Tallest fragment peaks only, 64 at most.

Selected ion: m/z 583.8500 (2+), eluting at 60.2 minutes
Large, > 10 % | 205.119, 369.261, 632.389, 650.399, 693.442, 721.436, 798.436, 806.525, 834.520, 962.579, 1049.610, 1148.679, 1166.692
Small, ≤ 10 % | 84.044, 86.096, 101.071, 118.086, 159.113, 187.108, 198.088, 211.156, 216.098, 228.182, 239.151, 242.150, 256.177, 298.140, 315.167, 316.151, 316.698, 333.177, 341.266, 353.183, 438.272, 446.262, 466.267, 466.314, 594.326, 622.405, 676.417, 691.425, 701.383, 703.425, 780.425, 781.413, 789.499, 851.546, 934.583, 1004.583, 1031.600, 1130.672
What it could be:
* RVLPPSALQSV	0.99
Modified residues: none | Formula: C52H91N15O15 | Error: +3.0 ppm | Share of listed intensity explained: 91% | Backbone bonds with an ion: 8 of 10 | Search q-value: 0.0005 | Protein's organism: Homo sapiens | Neutral mass: 1165.685 Da
Fragment assignments: 84.044 imm Q-NH3, 86.096 imm L/I, 101.071 imm Q, 118.086 y1, 187.108 y2-H2O, 198.088 QS-H2O internal, 205.119 y2, 216.098 QS internal, 228.182 a2, 239.151 b2-NH3, 242.150 LQ internal, 256.177 b2, 315.167 y3-H2O, 316.151 y3-NH3, 316.698 b6-H2O 2+, 333.177 y3, 341.266 a3, 353.183 PPSA internal, 369.261 b3, 446.262 y4, 466.267 PPSAL internal, 466.314 b4, 594.326 PPSALQ internal, 622.405 a6, 632.389 b6-H2O, 650.399 b6, 693.442 a7, 701.383 y7, 703.425 b7-H2O, 721.436 b7, 780.425 y8-H2O, 781.413 y8-NH3, 798.436 y8, 806.525 a8, 834.520 b8, 934.583 a9, 962.579 b9, 1031.600 b10-H2O, 1049.610 b10, 1166.692 precursor

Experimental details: Taxon: Homo sapiens. The sample: run type: fraction series; strain: SK-N-MC expressing HLA-A*02:01; material: cells; health: Ewing sarcoma; treatment: untreated; extract: HLA class I peptides (bb7.2 immunoprecipitation); fraction: 9. The analysis was done without digesting the sample with a protease. MS used: Orbitrap Fusion.